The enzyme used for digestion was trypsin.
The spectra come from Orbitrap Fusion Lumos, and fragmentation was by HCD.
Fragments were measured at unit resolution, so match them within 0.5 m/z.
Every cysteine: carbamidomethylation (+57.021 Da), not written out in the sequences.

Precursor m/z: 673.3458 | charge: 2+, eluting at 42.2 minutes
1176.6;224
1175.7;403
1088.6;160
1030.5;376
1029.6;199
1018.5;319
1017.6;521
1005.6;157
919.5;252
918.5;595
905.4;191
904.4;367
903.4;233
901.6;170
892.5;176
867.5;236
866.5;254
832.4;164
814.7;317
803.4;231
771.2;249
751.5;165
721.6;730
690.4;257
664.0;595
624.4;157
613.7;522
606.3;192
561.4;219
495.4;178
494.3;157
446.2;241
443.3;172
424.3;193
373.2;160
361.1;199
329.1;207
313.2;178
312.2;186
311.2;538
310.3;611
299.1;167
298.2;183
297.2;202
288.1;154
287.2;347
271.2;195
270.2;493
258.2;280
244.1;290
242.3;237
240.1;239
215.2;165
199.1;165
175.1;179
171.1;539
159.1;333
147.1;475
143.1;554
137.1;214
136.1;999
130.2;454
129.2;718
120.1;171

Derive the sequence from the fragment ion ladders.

The precursor at m/z 673.3458 with charge 2+ has a neutral mass of 1344.677 Da.

The y-ion series, read from the C-terminus, with a start of 19.018 (water plus a proton):
y1 147.1: +128.1 = K/Q
y(n) 446.2: +299.1 = a mass that would fit L/I + W
y(n) 561.4: +115.2 = D
y(n) 690.4: +129.0 = E
y(n) 803.4: +113.0 = L/I
y(n) 918.5: +115.1 = D
y(n) 1017.6: +99.1 = V
y(n) 1088.6: +71.0 = A
y(n) 1175.7: +87.1 = S
Interval from the last y ion to the full peptide (MH+): 170.0 = a mass that would fit A + V, or G + L/I

b-ion series, N-terminus onward, starting at 1.007 (a proton):
b2 171.1: +170.1 = a mass that would fit A + V, or G + L/I
b3 258.2: +87.1 = S
b4 329.1: +70.9 = A

Combined: [gap 170.1]SAVDLED[gap 299.1](K/Q). These steps give only the mass of each gap. L stands for leucine or isoleucine, which have the same mass.

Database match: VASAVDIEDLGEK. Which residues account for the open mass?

170.1 = VA (calculated 170.106)
299.1 = LGE (calculated 299.148)
Whole peptide: calculated 1344.677 Da, measured 1344.677.

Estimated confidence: confident, 99%
Matched peaks:
129.2: y_1-H2O
918.5: y_8
143.1: a_2
171.1: b_2
1017.6: y_9
147.1: y_1
1175.7: y_11
1018.5: y_9 M+1
258.2: b_3
690.4: y_6
919.5: y_8 M+1
446.2: y_4
240.1: b_3-H2O
803.4: y_7
1176.6: y_11 M+1
561.4: y_5
329.1: b_4
1088.6: y_10